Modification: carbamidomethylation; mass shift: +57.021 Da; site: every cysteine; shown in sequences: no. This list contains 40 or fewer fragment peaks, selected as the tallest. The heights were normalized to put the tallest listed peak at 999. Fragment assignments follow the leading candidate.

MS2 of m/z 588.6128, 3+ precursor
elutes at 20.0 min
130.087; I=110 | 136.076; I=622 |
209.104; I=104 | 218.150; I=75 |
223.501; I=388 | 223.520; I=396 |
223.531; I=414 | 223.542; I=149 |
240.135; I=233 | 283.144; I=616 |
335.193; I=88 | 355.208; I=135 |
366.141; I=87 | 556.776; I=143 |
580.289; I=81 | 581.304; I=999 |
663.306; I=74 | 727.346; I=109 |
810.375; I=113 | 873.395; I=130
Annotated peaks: 218.150: y2 +AK | 355.208: y3 +H | 581.304: y5 +PE | 810.375: y7 +ND | 663.306: y11 2+ | 727.346: y12 2+ +K | 130.087: y1-NH3 | 283.144: a2 | 209.104: internal-HA | 136.076: imm. Y
Sequence: FYKEEEKNDPEHAK
How sure: highly likely, 90%
Formula: C78H114N20O27 | Theoretical neutral mass: 1762.8162 Da | Error: +0.2 ppm | Explained intensity: 58% | Backbone bonds with an ion: 6 of 13 | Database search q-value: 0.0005 | Source protein: Phosphoglycerate kinase (KK1_046179, A0A151QRT5) | Protein positions: 201-214 | Taxon: Cajanus cajan | Measured neutral mass: 1762.817 Da

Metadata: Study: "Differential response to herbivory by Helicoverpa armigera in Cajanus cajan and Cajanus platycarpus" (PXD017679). The biological source of the sample is Cajanus cajan. Sample details: material: leaf. Proteins were subjected to digestion with trypsin. MS/MS acquired on Q Exactive HF.